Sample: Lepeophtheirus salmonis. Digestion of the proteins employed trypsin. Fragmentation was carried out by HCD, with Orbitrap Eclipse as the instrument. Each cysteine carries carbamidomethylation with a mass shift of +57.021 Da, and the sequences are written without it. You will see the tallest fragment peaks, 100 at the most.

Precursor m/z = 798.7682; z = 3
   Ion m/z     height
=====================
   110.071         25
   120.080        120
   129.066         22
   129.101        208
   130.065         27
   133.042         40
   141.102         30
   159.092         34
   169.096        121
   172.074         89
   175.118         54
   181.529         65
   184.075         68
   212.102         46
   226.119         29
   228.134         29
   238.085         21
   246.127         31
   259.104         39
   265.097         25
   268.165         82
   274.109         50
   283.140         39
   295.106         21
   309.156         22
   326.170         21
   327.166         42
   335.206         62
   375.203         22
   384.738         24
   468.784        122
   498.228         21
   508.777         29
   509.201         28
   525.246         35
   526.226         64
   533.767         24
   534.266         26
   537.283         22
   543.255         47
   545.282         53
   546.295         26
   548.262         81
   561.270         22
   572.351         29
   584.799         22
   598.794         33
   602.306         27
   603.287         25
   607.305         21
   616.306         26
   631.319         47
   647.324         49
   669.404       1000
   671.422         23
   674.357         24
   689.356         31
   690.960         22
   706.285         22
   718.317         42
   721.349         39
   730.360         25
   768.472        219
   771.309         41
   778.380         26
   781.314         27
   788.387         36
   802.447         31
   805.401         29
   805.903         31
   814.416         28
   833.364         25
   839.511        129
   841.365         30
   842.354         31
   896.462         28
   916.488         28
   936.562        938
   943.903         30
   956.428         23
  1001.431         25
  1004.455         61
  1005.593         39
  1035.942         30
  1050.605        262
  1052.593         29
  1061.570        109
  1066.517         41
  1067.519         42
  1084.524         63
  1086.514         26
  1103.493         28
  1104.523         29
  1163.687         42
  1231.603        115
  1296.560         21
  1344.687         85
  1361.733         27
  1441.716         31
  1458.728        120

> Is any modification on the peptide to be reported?
No, nothing to report.

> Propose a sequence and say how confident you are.
GNSNGLKPQTSFLNPAVPAQVVR, 0.99

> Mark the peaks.
120.080: immonium F, 141.102: PA-CO internal, 169.096: PA internal, 172.074: b2, 175.118: y1, 212.102: NP internal, 226.119: PQ internal, 228.134: LN internal, 259.104: b3, 268.165: PAV internal, 283.140: NPA internal, 309.156: PQT-H2O internal, 327.166: PQT internal, 335.206: y6(2+), 375.203: FLN internal, 384.738: y7(2+), 468.784: y9(2+), 525.246: b6-H2O, 526.226: b6-NH3, 533.767: b11-H2O(2+), 534.266: b11-H2O(2+)+i, 543.255: b6, 561.270: PQTSF internal, 572.351: y5, 607.305: b12-H2O(2+), 616.306: b12(2+), 669.404: y6, 721.349: b14-NH3(2+), 768.472: y7, 805.401: b16-NH3(2+), 805.903: b16-NH3(2+)+i, 839.511: y8, 896.462: b9, 936.562: y9, 1050.605: y10, 1066.517: b11-H2O, 1067.519: b11-NH3, 1163.687: y11, 1231.603: b12, 1344.687: b13, 1441.716: b14-NH3, 1458.728: b14

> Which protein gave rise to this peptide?
(salmon louse) hypothetical protein (LSAA_262, A0A817FCE1), residues 2014 to 2036 (not unique: other genes encoding it, 1).

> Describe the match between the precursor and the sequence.
Against the calculated m/z of 798.7678, the error is +0.5 ppm.